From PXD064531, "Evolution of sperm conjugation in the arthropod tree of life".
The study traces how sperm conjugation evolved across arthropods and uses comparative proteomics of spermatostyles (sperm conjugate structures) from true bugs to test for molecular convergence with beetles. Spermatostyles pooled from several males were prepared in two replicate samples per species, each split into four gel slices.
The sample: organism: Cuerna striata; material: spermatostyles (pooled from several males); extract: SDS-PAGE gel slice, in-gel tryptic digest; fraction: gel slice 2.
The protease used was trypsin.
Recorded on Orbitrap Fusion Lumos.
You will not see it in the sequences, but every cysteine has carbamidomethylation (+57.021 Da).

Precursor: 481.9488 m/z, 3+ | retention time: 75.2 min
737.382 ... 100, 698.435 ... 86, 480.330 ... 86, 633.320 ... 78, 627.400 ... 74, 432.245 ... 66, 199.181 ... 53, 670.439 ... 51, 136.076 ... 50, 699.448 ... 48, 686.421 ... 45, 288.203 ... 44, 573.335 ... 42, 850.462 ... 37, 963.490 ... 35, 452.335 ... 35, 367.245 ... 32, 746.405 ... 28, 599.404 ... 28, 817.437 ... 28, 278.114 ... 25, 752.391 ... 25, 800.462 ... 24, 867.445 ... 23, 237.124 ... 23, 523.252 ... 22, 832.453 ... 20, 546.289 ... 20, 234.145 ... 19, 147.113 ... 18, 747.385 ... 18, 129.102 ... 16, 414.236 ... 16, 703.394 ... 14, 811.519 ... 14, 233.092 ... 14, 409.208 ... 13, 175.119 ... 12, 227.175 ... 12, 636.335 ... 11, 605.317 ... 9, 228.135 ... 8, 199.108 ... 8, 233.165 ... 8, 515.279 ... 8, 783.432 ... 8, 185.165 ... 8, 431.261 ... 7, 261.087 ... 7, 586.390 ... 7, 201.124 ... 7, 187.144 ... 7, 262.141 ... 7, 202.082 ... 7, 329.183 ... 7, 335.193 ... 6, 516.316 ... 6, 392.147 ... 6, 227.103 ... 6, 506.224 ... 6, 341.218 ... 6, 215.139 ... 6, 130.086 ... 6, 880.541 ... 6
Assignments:
147.113 → y1+
234.145 → y2+
335.193 → y3+
432.245 → y4+
546.289 → y5+
633.320 → y6+
746.405 → y7+
817.437 → y8+
367.245 → b3+
480.330 → b4+
627.400 → b5+
698.435 → b6+
811.519 → b7+
129.102 → y1-H2O+
130.086 → y1-NH3+
414.236 → y4-H2O+
175.119 → b3-H2O++
880.541 → b8-H2O+
452.335 → a4+
599.404 → a5+
670.439 → a6+
Proposed peptide: RPIIFALSNPTSK
Chance of being right: 0.99
Alternatives: none found
Chemical formula: C66H110N18O18; Error: +0.0 ppm; Intensity explained: 46%; Cleavages seen: 10 of 12; Measured neutral mass: 1442.825 Da; Residues whose order the peaks leave open: R1-I3